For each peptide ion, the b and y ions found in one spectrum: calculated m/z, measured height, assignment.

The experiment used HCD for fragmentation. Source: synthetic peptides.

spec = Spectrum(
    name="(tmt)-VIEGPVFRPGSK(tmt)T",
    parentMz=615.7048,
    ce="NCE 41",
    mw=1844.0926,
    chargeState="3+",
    mz_values=[329.239,718.430,628.387,571.365,442.323,637.875,824.508,564.355,621.377,758.938,359.718,702.396,477.323,609.364,725.440,971.576,437.769,1274.742,511.303,874.531,1021.599,1217.720,1403.784],
    intensity_values=[100,96,91,54,47,44,28,26,19,17,13,10,9,6,6,6,4,4,2,2,2,2,2],
    ion=["b1","y5","b4","b3","b2","y10++","b6","y3","y4","y12++","y5++","y11++","y2","y9++","b5","b7","y6++","y10","y7++","y6","y7","y9","y11"]
)

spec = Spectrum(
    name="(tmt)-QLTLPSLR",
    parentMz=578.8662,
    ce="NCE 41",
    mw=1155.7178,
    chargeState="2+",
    mz_values=[472.288,175.119,572.361,358.229,799.504,685.445,471.313,869.529,585.372,288.203,782.497,375.235],
    intensity_values=[100,98,52,40,35,26,23,11,9,4,3,1],
    ion=["y4","y1","b3","b1","y7","b4","b2","b6","y5","y2","b5","y3"]
)

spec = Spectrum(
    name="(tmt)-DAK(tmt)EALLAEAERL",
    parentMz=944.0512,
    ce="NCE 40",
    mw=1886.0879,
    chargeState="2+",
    mz_values=[543.832,600.374,345.197,488.283,288.203,635.892,700.414,771.956,985.568,1086.656,973.572,902.535,688.362,773.492,416.234,735.932,801.446,1114.610,1199.740,1542.905,914.531,736.438,800.453,878.504,617.325,1270.777,417.246,1399.820,1599.899,1471.868,132.102],
    intensity_values=[100,94,90,72,68,60,57,47,43,37,35,34,30,27,24,23,22,21,19,19,14,13,13,13,11,11,10,10,6,5,3],
    ion=["b6++","b7++","b1","y4","y2","b8++","b9++","y12++","y9","b6","b5","b4","y6","b3","b2","b10++","y7","y10","b7","y12","y8","y11++","b11++","b12++","y5","b8","y3","b9","b11","y11","y1"]
)

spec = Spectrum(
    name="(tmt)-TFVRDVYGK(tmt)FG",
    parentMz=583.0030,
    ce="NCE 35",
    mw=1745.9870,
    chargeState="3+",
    mz_values=[424.745,637.387,577.355,800.450,478.286,367.232,899.519,580.366,708.896,331.218,223.108,1014.546,474.279,555.811,400.729,635.361,848.483,584.322,585.827,1167.636],
    intensity_values=[100,87,78,58,36,32,22,21,21,17,14,12,11,11,9,6,6,5,3,3],
    ion=["b5++","y4","b3","y5","b2","b4++","y6","y3","y10++","b1","y2","y7","b6++","b7++","y5++","y9++","b5","b8++","y8++","b8"]
)

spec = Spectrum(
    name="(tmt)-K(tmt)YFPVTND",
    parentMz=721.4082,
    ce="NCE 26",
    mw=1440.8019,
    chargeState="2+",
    mz_values=[547.344,597.868,897.560,654.889,1093.681,545.257,349.135,750.491,587.428,497.810,1194.729,248.088,692.325],
    intensity_values=[100,81,63,62,39,37,19,19,13,12,12,10,9],
    ion=["b5++","b6++","b3","b7++","b5","y5","y3","b2","b1","b4++","b6","y2","y6"]
)

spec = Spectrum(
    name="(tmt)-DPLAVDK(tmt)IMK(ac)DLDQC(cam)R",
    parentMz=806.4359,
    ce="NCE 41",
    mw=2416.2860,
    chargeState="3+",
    mz_values=[345.197,463.208,806.481,691.319,175.119,626.371,555.334,789.421,840.466,863.994,1037.055,599.366,655.908,442.250,725.440,931.987,578.235,896.468],
    intensity_values=[100,74,38,35,23,22,20,20,19,17,17,12,9,8,7,6,5,5],
    ion=["b1","y3","b10++","y5","y1","b4","b3","y10++","b6","b11++","y15++","b7++","b8++","b2","b5","y13++","y4","y12++"]
)

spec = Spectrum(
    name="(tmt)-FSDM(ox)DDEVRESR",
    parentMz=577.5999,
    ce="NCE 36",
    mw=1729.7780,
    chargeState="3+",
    mz_values=[323.685,445.720,388.206,262.151,579.298,175.119,391.194,377.239,464.271,503.233,576.751,841.360,274.151,735.324,956.387,778.840,1085.429,670.803,726.333,775.406,677.781,890.433],
    intensity_values=[100,89,83,81,51,19,14,13,8,8,7,5,4,4,4,3,3,2,2,2,1,1],
    ion=["y5++","y7++","y6++","y2","b3","y1","y3","b1","b2","y8++","y9++","b5","y4++","b10++","b6","b11++","b7","b9++","b4","y6","y11++","y7"]
)

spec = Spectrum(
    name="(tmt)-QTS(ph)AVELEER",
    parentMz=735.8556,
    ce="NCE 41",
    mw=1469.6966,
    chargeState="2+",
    mz_values=[175.119,304.162,358.229,546.288,459.276,675.331,433.204,774.399,925.423],
    intensity_values=[100,71,47,32,11,7,6,5,3],
    ion=["y1","y2","b1","y4","b2","y5","y3","y6","b6"]
)

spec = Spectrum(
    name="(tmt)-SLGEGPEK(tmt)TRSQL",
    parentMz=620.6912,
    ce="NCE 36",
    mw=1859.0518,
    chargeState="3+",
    mz_values=[622.862,616.350,628.866,673.372,481.303,772.436,317.202,715.894,487.308,594.351,679.390,430.286,899.467,604.341,132.102,800.957,347.193,687.383,1244.716],
    intensity_values=[100,72,44,35,28,28,27,23,20,18,18,13,10,8,6,6,5,5,5],
    ion=["y9++","b4","b8++","b5","y6++","y12++","b1","y11++","b3","y8++","b9++","b2","b7","y5","y1","b11++","y3","y10++","y9"]
)

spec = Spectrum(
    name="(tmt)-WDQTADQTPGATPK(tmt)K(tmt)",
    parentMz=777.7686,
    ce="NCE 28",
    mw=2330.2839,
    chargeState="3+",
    mz_values=[578.876,693.429,946.447,830.586,415.797,531.276,1156.745,1175.553,629.400,466.321,760.383,901.015,1074.505,376.276,659.335,831.420,416.250,750.943,836.985,931.634,501.839,1400.664,786.461,958.528,1059.693,530.350],
    intensity_values=[100,39,32,30,28,25,25,17,16,13,13,12,11,10,10,10,7,7,6,6,5,5,4,4,4,3],
    ion=["y7++","y9++","b6","y3","y3++","b2","y7","b8","y8++","y4++","b4","y13++","b7","y1","b3","b5","b1","y10++","y12++","y4","y5++","b11","y11++","y14++","y6","y6++"]
)

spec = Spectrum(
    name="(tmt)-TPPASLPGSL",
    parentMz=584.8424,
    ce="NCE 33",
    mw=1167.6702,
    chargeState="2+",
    mz_values=[373.208,796.477,683.393,219.134,331.218,596.361,276.155,132.102,950.551,486.292,1037.583],
    intensity_values=[100,77,59,15,15,8,5,4,3,2,1],
    ion=["y4","b6","b5","y2","b1","b4","y3","y1","b8","y5","b9"]
)